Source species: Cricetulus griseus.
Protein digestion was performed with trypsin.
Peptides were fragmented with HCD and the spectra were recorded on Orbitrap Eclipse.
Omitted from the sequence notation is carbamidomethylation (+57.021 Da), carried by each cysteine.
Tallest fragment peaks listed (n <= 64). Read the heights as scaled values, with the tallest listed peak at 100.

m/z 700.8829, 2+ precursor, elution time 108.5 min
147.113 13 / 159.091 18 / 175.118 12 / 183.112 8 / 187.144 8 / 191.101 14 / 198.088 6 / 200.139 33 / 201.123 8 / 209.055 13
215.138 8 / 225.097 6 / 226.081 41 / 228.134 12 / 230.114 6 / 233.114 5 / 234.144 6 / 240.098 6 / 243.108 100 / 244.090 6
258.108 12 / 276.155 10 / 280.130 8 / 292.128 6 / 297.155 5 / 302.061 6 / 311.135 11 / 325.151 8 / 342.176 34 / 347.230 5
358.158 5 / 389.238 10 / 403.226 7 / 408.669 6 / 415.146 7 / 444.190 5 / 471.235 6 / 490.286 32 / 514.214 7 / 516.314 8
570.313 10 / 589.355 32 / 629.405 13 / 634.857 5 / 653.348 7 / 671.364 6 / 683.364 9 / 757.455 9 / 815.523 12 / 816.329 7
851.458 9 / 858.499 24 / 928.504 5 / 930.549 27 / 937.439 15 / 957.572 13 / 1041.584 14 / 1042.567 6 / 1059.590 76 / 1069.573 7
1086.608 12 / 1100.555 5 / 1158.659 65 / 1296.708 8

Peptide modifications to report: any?
No reportable modification.

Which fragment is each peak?
mz,ion
147.113,y1
276.155,y2
389.238,y3
490.286,y4
589.355,y5
815.523,y7
930.549,y8
1059.590,y9
1158.659,y10
243.108,b2
342.176,b3
1041.584,y9-H2O
1042.567,y9-NH3
634.857,y11-H2O++
225.097,b2-H2O
226.081,b2-NH3
325.151,b3-NH3
183.112,internal VT-H2O
187.144,internal TL-CO
200.139,internal QV-CO
201.123,internal VT
215.138,internal TL
228.134,internal QV
358.158,internal EDL

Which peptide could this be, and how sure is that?
#1 NQVEDLLVTLEK (0.99)
Likely also present: EQAADTEAAQEVTQLLVER (3+, m/z 701.02): y1 175.118, b2 258.108, y3 403.226, y4 516.314, y6 757.455, y7 858.499, y8 957.572, y9 1086.608